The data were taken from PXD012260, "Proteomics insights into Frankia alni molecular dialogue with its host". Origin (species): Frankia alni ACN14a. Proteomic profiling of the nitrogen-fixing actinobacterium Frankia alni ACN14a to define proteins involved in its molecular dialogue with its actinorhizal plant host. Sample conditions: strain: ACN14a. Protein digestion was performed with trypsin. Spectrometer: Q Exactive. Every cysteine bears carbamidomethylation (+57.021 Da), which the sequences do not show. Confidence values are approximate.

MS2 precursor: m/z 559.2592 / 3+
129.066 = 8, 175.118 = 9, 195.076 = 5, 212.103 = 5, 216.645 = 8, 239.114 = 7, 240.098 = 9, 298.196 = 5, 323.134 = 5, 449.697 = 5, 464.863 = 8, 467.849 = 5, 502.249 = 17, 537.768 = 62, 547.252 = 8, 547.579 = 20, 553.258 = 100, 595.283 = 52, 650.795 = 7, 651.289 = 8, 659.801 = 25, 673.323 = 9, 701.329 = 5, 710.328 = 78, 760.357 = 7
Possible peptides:
#1 QQTEDASRSPENSAR: 99%
Modified residues: none; Chemical formula: C64H106N24O29; Mass error: +0.0 ppm; Bond coverage: 8 of 14; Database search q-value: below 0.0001; Organism: Frankia alni; Stretches of unproven order: S7-R8, P10-A14
Identified fragments: y1 (175.118), y6 (673.323), y7 (760.357), y9^2+ (502.249), y10^2+ (537.768), y11^2+ (595.283), y12^2+ (659.801), y13^2+ (710.328), y12-H2O^2+ (650.795), y12-NH3^2+ (651.289), y13-H2O^2+ (701.329), b2-H2O (239.114), b2-NH3 (240.098), b8-H2O^2+ (449.697), parent-H2O^3+ (553.258)